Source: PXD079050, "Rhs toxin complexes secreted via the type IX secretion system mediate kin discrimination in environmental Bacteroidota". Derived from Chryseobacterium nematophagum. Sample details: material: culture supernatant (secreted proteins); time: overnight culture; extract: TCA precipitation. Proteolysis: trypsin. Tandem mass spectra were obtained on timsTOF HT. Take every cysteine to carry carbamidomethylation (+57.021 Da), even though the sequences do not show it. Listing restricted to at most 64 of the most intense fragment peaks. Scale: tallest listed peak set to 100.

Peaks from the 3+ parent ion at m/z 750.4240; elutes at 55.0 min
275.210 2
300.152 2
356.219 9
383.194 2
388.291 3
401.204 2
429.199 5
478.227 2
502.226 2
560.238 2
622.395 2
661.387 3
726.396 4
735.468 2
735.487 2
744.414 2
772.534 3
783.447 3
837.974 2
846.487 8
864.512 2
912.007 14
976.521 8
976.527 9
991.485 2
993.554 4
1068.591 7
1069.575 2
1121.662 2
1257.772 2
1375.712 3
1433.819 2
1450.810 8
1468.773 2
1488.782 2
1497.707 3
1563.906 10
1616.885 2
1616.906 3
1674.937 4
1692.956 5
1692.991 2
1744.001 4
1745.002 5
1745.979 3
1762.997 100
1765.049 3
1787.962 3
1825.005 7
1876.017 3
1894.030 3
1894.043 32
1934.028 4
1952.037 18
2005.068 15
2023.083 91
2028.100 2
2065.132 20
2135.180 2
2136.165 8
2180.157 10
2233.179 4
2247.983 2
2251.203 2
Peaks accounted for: {"275.210": "y2", "388.291": "y3", "772.534": "y7", "1257.772": "y11", "1762.997": "y16", "1894.030": "y17", "2023.083": "y18", "2136.165": "y19", "1068.591": "y19^2", "356.219": "b3", "1745.002": "y16-H2O", "1745.979": "y16-NH3", "1876.017": "y17-H2O", "2005.068": "y18-H2O", "744.414": "prec-H2O^3"}
Best candidate: IIEMPTSGYIEKDLSAILKK (90%)
PTMs: none | Formula: C102H173N23O31S | Precursor mass error: +5.0 ppm | Share of listed intensity explained: 51% | Bond coverage: 8 of 19 | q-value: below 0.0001